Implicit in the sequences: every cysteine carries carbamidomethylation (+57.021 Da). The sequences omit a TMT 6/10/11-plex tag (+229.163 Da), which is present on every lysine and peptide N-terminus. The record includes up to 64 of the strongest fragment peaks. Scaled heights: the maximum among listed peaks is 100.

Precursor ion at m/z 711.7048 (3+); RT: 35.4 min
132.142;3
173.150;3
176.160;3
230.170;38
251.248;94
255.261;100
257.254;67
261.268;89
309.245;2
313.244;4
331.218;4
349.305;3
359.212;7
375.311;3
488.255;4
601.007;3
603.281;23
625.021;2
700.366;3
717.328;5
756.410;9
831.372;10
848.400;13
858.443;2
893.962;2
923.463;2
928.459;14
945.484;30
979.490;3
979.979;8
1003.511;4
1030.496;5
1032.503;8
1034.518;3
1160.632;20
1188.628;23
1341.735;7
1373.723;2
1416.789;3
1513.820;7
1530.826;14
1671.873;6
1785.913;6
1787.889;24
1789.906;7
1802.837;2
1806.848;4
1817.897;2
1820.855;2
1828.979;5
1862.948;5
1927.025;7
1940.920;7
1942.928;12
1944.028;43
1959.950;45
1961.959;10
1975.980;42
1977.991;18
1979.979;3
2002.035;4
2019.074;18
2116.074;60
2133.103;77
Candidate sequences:
- EEDNNKPGKEDGN [99%]
PTMs: only the fixed ones; Calculated mass: 2132.0954 Da; Precursor mass error: -1.3 ppm; Bonds covered: 7 of 12; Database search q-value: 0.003; Protein's organism: Staphylococcus aureus; Residues the ladder does not order: P7-D11, G12-N13
Ion assignments: 230.170 intact tag; 331.218 a(1); 359.212 b(1); 488.255 b(2); 603.281 b(3); 717.328 b(4); 831.372 b(5); 928.459 y(7)-NH3; 945.484 y(7); 1160.632 a(6); 1188.628 b(6); 1416.789 y(9); 1530.826 y(10); 1944.028 b(11); 2133.103 precursor

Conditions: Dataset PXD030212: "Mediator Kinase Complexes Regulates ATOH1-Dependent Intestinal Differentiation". Sample from Mus musculus. Conditions of this sample: material: small intestinal organoids. The protein sample was treated with trypsin for digestion. Source instrument: Orbitrap Exploris 480.